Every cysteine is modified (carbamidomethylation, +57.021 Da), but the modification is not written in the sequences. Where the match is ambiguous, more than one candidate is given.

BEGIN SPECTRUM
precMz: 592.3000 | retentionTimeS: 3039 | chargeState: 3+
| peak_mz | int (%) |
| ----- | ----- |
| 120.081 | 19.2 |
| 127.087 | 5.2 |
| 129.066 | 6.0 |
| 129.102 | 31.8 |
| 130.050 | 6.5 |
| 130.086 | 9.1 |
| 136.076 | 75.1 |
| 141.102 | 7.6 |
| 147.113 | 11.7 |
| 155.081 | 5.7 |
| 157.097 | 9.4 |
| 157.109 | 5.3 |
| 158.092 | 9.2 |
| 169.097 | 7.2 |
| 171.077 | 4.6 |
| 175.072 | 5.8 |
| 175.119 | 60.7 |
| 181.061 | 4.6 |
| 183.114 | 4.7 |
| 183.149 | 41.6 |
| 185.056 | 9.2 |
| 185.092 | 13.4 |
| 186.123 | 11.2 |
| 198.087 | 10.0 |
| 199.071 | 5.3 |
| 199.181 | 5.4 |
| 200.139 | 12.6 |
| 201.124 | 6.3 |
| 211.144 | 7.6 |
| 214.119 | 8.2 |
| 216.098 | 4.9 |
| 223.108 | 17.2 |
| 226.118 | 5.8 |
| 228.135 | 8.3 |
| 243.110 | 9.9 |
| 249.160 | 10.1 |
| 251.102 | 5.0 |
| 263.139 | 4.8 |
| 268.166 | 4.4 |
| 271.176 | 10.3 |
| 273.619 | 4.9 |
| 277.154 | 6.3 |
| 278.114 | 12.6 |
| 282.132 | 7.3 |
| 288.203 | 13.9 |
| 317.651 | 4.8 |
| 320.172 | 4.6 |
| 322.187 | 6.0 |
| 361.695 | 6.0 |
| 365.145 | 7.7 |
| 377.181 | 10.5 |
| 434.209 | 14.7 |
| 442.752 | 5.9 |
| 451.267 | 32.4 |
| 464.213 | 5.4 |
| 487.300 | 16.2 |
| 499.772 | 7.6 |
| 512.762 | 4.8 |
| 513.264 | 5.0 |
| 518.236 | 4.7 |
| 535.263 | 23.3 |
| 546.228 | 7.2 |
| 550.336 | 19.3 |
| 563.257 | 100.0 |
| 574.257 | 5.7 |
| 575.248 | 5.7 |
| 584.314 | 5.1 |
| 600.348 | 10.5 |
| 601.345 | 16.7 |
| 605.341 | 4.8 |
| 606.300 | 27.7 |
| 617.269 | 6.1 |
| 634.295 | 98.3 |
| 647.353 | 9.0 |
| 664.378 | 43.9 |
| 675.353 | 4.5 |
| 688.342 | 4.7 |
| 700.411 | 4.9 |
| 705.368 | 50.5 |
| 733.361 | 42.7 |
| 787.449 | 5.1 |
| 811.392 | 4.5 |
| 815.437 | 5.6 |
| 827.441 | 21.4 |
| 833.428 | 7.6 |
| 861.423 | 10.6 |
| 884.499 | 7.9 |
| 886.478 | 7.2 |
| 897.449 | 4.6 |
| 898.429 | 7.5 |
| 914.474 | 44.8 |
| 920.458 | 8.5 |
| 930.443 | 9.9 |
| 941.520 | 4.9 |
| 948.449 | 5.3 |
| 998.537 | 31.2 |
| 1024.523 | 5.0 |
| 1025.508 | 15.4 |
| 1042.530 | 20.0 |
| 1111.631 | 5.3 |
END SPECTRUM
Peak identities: 175.12: y_1 +R, 288.20: y_2 +I, 451.27: y_3 +Y, 550.34: y_4 +V, 664.38: y_5 +N, 827.44: y_6 +Y, 914.47: y_7 +S, 1042.53: y_8 +Q, 320.17: b_2 +RY, 563.26: b_4 +NE, 282.13: b_4^2, 634.30: b_5 +A, 317.65: b_5^2, 733.36: b_6 +V, 861.42: b_7 +Q, 948.45: b_8 +S, 157.11: y_1-H2O, 158.09: y_1-NH3, 271.18: y_2-NH3, 647.35: y_5-NH3, 897.45: y_7-NH3, 1024.52: y_8-H2O, 1025.51: y_8-NH3, 512.76: y_8-H2O^2, 546.23: b_4-NH3, 273.62: b_4-NH3^2, 617.27: b_5-NH3, 930.44: b_8-H2O, 535.26: a_4, 606.30: a_5, 705.37: a_6, 833.43: a_7, 920.46: a_8, 186.12: int. NV-CO, 198.09: int. QS-H2O, 200.14: int. VQ-CO, 214.12: int. NV, 216.10: int. QS, 223.11: int. SY-CO, 228.14: int. VQ, 249.16: int. YI-CO, 251.10: int. SY, 263.14: int. VY, 277.15: int. YI, 278.11: int. YN, 365.15: int. SYN, 377.18: int. YNV, 464.21: int. SYNV, 136.08: imm Y, 513.26: y_8-H2O^2 isotope
Sequence: RYNEAVQSYNVYIR
Est. probability: 0.99
Modifications: none
Calculated monoisotopic mass: 1773.8798 Da
Error: -0.9 ppm
Explained intensity: 68%
Protein: LemA family protein (TDE_0955, Q73P44)
Position in protein: 156-169
Precursor neutral mass: 1773.878 Da

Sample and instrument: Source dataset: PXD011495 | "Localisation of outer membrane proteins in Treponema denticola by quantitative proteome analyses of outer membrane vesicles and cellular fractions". The sample was obtained from Treponema denticola ATCC 35405. Recorded for this sample: strain: ATCC 35405. The proteins were cleaved with trypsin. Analysis was carried out on Q Exactive.